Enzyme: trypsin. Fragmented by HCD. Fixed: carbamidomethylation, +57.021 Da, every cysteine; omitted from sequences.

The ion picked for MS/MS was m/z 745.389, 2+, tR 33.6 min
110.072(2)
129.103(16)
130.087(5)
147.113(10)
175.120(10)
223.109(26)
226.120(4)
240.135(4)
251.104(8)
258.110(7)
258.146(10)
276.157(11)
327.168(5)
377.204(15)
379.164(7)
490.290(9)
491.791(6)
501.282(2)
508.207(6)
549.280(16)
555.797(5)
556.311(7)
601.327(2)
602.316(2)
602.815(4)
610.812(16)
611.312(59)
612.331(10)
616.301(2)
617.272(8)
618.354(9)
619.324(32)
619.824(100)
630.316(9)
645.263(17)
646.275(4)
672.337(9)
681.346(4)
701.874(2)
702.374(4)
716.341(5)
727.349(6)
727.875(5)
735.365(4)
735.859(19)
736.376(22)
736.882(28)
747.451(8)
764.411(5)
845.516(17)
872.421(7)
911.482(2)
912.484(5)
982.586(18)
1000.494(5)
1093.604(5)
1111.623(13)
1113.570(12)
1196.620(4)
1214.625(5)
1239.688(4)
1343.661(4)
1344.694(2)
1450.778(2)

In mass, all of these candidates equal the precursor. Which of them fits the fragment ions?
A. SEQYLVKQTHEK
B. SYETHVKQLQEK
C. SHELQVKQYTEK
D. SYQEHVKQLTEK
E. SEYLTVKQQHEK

D
Compare the matched b and y ions: 9 for A, 8 for B, 8 for C, 22 for D and 6 for E.

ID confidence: confident
What each peak is: 147.113 = y1; 276.157 = y2; 377.204 = y3; 490.290 = y4; 618.354 = y5; 845.516 = y7; 982.586 = y8; 491.791 = y8^2+; 1111.623 = y9; 556.311 = y9^2+; 1239.688 = y10; 701.874 = y11^2+; 251.104 = b2; 379.164 = b3; 508.207 = b4; 645.263 = b5; 872.421 = b7; 1000.494 = b8; 1113.570 = b9; 1214.625 = b10; 1343.661 = b11; 672.337 = b11^2+; 129.103 = y1-H2O; 130.087 = y1-NH3; 258.146 = y2-H2O; 601.327 = y5-NH3; 1093.604 = y9-H2O; 1196.620 = b10-H2O; 223.109 = a2; 617.272 = a5; 736.376 = prec-H2O^2+; 736.882 = prec-NH3^2+; 258.110 = QE internal; 110.072 = Imm-H; 702.374 = y11^2+ 13C